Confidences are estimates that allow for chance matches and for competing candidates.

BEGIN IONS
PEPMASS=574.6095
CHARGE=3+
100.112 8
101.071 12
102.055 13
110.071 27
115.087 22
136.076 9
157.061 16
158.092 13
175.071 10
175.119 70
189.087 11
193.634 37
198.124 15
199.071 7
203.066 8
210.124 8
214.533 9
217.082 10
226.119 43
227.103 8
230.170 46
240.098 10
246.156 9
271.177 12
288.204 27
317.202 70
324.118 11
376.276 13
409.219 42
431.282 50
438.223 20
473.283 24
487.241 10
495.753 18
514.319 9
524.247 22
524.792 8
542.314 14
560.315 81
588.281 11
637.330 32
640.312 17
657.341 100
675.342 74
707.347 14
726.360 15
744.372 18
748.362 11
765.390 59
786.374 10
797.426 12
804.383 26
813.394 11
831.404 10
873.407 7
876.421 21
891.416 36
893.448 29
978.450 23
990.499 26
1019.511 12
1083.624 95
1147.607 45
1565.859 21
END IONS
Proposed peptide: [TMT6plex]-SPQDSSSEDSGQLR
Conf.: 99%
Mods: a TMT 6/10/11-plex tag on the N-terminus | Elemental formula: C65[13C]4H113N20[15N]O30 | Precursor mass error: -0.0 ppm | Intensity explained: 54% | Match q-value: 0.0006 | Order taken from the database: P2-Q3, G11-Q12
Fragment annotation:
immonium Q: 101.071
immonium E: 102.055
internal SS-H2O: 157.061
y1-NH3: 158.092
internal SS: 175.071
y1: 175.119
internal SE-CO: 189.087
internal PQ-CO: 198.124
internal SE-H2O: 199.071
internal DS: 203.066
internal SE: 217.082
internal PQ: 226.119
intact tag: 230.170
y2-NH3: 271.177
y2: 288.204
b1: 317.202
y4: 473.283
a3: 514.319
b3: 542.314
y5: 560.315
b4-NH3: 640.312
b4: 657.341
y6: 675.342
b5-H2O: 726.360
b5: 744.372
y7-H2O: 786.374
y7: 804.383
b6-H2O: 813.394
b6: 831.404
y8-H2O: 873.407
y8: 891.416
y9: 978.450

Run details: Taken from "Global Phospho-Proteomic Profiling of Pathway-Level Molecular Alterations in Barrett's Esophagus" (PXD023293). Sample organism: Homo sapiens. Sample conditions: material: esophageal biopsy; multiplexed: Barrett's esophagus, paired adjacent normal and non-Barrett's control biopsies. The enzyme used for digestion was trypsin. The spectra were recorded on Q Exactive HF-X. Fragment peaks have been charge-reduced to 1+ wherever their charge could be determined.